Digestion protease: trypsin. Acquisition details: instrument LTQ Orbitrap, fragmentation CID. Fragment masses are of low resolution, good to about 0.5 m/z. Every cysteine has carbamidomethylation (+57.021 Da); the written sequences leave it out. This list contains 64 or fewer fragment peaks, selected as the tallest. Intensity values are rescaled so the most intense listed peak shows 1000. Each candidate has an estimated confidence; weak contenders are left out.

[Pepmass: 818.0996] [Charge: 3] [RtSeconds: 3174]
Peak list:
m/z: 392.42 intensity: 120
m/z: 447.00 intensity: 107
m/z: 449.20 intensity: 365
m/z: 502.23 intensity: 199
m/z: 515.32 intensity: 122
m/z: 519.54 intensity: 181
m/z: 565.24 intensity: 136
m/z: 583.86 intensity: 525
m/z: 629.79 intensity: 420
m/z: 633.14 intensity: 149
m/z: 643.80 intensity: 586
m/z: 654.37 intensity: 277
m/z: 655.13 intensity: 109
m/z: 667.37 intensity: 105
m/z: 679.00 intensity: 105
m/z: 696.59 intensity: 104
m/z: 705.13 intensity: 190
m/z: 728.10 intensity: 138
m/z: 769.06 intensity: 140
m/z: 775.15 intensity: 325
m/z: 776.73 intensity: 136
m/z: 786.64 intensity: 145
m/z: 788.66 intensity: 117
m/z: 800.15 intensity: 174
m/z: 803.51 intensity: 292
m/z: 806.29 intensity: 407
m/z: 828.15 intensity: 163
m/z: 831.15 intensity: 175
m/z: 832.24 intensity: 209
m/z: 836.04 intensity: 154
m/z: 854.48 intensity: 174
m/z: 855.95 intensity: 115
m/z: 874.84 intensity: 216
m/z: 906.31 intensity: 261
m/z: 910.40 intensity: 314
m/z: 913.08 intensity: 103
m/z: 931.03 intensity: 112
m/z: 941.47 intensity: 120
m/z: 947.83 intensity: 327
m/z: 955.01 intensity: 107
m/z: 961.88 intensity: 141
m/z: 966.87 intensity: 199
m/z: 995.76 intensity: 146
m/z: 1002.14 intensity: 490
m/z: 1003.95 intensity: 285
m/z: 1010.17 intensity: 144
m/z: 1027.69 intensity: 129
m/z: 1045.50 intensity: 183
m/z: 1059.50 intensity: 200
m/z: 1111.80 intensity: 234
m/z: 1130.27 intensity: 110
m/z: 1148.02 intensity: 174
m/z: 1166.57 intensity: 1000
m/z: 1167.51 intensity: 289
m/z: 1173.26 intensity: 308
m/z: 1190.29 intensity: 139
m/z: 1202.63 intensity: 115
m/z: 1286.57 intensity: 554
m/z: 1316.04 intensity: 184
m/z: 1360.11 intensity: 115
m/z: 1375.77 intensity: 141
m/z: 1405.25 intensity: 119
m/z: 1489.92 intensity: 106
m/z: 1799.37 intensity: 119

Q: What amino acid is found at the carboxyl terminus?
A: Lysine, K.

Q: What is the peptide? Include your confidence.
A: FGLQIEDIEKIPYAMAIAGGSTK
Confidence: 0.99

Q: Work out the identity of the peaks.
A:
m/z 449.20: y5
m/z 502.23: y6-H2O
m/z 583.86: y12++
m/z 633.14: y7
m/z 643.80: b11++
m/z 769.06: y15++ or y22+++
m/z 803.51: b7
m/z 874.84: b15++
m/z 906.31: y10
m/z 910.40: b16++
m/z 947.83: y18++
m/z 966.87: b17++
m/z 1002.14: b18++
m/z 1003.95: y19++
m/z 1045.50: b9
m/z 1166.57: y12
m/z 1167.51: y12 M+1
m/z 1173.26: b10
m/z 1286.57: b11

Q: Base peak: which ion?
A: The m/z 1166.57 peak is y12, meaning the last 12 residues (PYAMAIAGGSTK), charge 1+.

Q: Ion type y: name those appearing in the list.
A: y5, y7, y10, y12, y18 and y19.

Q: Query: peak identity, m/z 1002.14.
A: The peak at m/z 1002.14 comes from b18++, that is, the first 18 residues (FGLQIEDIEKIPYAMAIA), charge 2+.

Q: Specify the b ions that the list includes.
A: b7, b9, b10, b11, b15, b16, b17 and b18.